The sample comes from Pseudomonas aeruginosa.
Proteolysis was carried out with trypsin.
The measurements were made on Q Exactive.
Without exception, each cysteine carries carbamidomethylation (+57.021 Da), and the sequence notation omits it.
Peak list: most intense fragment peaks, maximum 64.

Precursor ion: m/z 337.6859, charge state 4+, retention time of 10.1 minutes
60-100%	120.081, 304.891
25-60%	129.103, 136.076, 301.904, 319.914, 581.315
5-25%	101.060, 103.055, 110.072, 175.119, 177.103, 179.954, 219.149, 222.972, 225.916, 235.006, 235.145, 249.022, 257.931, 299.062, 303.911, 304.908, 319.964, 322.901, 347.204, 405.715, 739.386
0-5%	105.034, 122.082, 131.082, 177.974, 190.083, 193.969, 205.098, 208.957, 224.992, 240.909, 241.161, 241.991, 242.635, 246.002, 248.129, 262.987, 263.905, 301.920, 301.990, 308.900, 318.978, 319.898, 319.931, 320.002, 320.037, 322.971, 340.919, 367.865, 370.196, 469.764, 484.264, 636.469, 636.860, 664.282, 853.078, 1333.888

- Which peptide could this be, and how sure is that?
  FVYKASAPHATR (near certain)

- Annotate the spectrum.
  120.08 -> Imm-F; 581.32 -> y5; 136.08 -> Imm-Y; 219.15 -> a2; 347.20 -> y3; 405.72 -> y8^2; 110.07 -> Imm-H; 739.39 -> y7; 175.12 -> y1; 469.76 -> y9^2; 370.20 -> y7^2; 242.64 -> y4^2; 484.26 -> y4; 367.87 -> y10^3

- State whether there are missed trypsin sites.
  The enzyme failed to cut after K4, giving a count of 1.

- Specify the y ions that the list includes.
  y1, y3, y4, y5, y7, y8, y9 and y10.

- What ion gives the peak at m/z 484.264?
  mz=484.264; ion=y4; description=the last 4 residues (HATR), charge 1+

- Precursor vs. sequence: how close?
  The theoretical m/z is 337.6847, which gives an error of +3.7 ppm.